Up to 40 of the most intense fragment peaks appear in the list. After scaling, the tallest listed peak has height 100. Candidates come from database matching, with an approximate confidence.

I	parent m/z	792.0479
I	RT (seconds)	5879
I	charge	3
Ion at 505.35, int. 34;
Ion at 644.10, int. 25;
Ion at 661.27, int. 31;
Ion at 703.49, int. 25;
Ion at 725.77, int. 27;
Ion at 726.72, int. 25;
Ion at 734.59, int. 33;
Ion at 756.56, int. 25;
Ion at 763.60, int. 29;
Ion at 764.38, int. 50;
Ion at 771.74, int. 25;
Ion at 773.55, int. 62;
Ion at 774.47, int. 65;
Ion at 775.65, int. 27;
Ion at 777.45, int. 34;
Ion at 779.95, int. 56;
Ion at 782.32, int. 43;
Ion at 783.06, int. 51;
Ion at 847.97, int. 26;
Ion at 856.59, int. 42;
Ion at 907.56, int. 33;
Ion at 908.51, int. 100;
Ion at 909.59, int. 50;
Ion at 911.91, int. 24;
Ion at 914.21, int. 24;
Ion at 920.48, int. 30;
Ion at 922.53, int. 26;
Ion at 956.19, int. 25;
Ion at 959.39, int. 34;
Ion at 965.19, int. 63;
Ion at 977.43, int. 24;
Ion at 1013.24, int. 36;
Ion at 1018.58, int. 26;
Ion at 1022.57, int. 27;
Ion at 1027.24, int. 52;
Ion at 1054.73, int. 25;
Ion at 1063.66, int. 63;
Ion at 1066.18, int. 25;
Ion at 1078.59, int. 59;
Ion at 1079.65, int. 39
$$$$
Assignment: TFTNAQGEREADFINC(+57.02)VVFR, confident
Modified residues: carbamidomethylation on C16
Elemental formula: C103H156N30O33S
Protein: Single-stranded DNA-binding protein (NWMN_0358, A0A0H3K684)
Neutral mass: 2373.122 Da
Interpreted peaks: y(7) 907.56 | y(12)(2+) 763.60 | y(14)(2+) 856.59 | y(15)(2+) 920.48 | y(16)(2+) 956.19 | y(17)(2+) 1013.24 | y(18)(2+) 1063.66 | b(12)(2+) 661.27 | b(13)(2+) 734.59 | b(18)(2+) 1027.24 | b(17)(2+) or a(9) 977.43 | y(8) or y(18)-18(2+) 1054.73

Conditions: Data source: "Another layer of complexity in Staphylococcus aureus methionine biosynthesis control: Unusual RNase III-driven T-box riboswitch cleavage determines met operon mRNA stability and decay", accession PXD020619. The sample was obtained from Staphylococcus aureus subsp. aureus str. Newman. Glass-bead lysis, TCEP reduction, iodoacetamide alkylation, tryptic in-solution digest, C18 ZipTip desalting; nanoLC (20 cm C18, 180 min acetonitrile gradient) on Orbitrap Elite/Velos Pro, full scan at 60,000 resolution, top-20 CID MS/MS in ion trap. The sample: strain: Newman; material: cells; medium: chemically defined medium without methionine; treatment: methionine addition after methionine deprivation; dose: 10 mM methionine; time: 60 min after methionine addition; method: Orbitrap Elite, label-free. enzyme=trypsin. MS/MS fragmentation: CID. The fragment scans are low resolution (about ±0.5 m/z).